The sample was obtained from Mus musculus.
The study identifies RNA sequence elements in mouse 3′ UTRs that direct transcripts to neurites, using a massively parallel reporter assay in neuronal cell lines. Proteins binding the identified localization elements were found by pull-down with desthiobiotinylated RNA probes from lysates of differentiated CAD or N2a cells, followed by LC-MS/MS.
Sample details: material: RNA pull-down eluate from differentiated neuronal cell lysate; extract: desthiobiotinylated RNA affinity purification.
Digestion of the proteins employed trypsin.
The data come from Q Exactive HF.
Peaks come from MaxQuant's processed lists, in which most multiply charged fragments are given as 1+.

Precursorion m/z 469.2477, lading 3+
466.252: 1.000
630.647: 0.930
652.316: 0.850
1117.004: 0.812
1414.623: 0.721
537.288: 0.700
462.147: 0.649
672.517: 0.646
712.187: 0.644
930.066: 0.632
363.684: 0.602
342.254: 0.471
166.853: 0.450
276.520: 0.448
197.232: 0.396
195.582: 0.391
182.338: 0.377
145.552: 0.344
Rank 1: M(ox)GKGVGPLM(ox)AVGTR (confidence 0.60); or something unlisted (confidence 0.40)
Measured neutral mass: 1404.721 Da
Explained peaks: b11^2+ at 537.288